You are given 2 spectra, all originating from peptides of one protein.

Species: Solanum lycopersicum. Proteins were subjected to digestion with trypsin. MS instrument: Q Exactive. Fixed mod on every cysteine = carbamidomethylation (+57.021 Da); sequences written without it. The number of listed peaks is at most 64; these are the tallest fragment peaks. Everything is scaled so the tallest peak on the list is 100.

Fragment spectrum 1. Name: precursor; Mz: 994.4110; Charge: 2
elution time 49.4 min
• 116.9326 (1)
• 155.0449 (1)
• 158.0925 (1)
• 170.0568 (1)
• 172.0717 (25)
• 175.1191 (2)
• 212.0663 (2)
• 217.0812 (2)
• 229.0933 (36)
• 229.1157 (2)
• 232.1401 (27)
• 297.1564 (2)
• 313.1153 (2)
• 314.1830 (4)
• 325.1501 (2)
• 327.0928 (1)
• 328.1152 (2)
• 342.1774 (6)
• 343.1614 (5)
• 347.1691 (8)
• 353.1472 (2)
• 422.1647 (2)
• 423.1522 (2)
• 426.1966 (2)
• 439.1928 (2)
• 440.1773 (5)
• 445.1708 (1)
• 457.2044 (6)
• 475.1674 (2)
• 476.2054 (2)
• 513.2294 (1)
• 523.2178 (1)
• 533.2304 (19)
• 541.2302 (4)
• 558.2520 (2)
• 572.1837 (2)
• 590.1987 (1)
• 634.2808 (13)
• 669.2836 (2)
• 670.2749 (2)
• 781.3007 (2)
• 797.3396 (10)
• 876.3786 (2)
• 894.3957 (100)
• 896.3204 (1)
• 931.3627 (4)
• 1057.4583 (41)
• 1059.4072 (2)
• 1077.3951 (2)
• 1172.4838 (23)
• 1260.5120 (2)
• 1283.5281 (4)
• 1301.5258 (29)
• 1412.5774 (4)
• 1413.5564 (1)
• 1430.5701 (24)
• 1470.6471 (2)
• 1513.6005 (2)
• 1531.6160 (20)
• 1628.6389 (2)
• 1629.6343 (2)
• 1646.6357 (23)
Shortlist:
* NGGLDTEEDYPYTGEDGR | high, 99%
Assigned peaks: 894.40 y8 | 1057.46 y9 | 229.09 b3 | 1301.53 y11 | 232.14 y2 | 172.07 b2 | 1430.57 y12 | 1172.48 y10 | 1646.64 y14 | 1531.62 y13 | 533.23 y5 | 634.28 y6 | 797.34 y7 | 347.17 y3 | 342.18 b4 | 457.20 b5 | 440.18 b5-NH3 | 343.16 int. GGLD | 1283.53 y11-H2O | 931.36 b9 | 541.23 b6-NH3 | 314.18 a4 | 475.17 int. DTEE | 212.07 b3-NH3 | 1629.63 y14-H2O M+1 | 217.08 int. DT | 669.28 b7-H2O | 876.38 y8-H2O | 439.19 b5-H2O | 175.12 y1 | 558.25 b6 | 1628.64 y14-H2O | 325.15 b4-NH3 | 1077.40 b10-NH3 | 476.21 y4 | 1513.60 y13-H2O | 1413.56 y12-NH3 | 155.04 b2-NH3 | 158.09 y1-NH3

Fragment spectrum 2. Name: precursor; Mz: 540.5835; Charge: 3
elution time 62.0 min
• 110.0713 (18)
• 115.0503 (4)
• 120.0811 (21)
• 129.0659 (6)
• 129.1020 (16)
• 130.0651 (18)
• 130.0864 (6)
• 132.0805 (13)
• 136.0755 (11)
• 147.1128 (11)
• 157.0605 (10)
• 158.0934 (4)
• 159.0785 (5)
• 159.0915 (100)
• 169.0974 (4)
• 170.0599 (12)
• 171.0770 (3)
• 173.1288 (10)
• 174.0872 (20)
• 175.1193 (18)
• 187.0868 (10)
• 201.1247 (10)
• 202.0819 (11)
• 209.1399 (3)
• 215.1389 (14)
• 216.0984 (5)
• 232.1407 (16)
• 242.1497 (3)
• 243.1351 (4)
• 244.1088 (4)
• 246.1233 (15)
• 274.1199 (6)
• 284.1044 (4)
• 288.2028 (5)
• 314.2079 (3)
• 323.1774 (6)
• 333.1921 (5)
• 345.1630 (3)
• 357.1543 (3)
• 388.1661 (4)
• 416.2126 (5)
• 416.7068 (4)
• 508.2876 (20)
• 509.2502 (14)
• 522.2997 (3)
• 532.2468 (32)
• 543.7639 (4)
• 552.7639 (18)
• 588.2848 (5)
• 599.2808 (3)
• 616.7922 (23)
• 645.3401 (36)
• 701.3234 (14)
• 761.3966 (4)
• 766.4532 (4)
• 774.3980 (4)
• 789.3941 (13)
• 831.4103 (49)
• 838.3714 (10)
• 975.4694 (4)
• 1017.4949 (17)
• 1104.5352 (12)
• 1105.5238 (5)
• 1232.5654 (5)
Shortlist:
* NSWGASWGEHGYLR | high, 99%
Assigned peaks: 159.09 immonium W | 831.41 y7 | 645.34 y5 | 616.79 y11^2 | 174.09 a2 | 508.29 y4 | 110.07 immonium H | 175.12 y1 | 552.76 y9^2 | 1017.49 y8 | 246.12 int. SW-CO | 701.32 y12-NH3^2 | 509.25 y8^2 | 1104.54 y9 | 136.08 immonium Y | 202.08 b2 | 129.07 int. GA | 274.12 int. SW | 323.18 y5^2 | 288.20 y2 | 416.21 y7^2 | 588.28 y10^2 | 159.08 int. AS | 1232.57 y11 | 216.10 int. GAS | 244.11 int. WG | 158.09 y1-NH3 | 388.17 b3 | 774.40 y6 | 543.76 y9-H2O^2

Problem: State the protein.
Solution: Actinidain (LOC101246709, A0A3Q7G8Y1).

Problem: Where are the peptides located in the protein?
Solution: NGGLDTEEDYPYTGEDGR (221-238), NSWGASWGEHGYLR (323-336).

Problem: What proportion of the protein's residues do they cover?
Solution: The sequence coverage is 32 of 472 residues, equal to 7%.